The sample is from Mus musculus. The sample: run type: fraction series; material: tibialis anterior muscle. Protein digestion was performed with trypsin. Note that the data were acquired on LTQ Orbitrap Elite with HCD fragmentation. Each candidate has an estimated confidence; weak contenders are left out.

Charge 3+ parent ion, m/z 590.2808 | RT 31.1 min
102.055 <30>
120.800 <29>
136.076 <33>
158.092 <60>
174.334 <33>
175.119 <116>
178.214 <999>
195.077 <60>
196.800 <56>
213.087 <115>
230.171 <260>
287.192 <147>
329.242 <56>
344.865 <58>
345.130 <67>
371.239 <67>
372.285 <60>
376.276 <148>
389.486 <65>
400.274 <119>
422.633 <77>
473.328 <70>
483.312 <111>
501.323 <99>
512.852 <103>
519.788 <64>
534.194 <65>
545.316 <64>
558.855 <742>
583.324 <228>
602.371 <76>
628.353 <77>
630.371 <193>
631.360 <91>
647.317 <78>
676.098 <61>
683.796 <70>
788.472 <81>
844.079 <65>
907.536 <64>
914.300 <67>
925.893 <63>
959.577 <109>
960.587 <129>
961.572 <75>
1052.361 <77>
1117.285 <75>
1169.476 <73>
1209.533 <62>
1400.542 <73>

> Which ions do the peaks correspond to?
* 175.119 = y1 +R
* 647.317 = y5
* 287.192 = b1 +(+229.16)-G
* 400.274 = b2 +L
* 501.323 = b3 +T
* 630.371 = b4 +E
* 158.092 = y1-17
* 371.239 = y3-64
* 583.324 = y5-64
* 483.312 = b3-18
* 372.285 = a2
* 473.328 = a3
* 602.371 = a4
* 102.055 = immonium E
* 230.171 = cleaved tag

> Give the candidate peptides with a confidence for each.
- (+229.16)-GLTEM(+15.99)EDTPDM(+15.99)LR (prob. 99%)

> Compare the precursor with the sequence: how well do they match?
Calc. m/z 590.2813, error -0.9 ppm.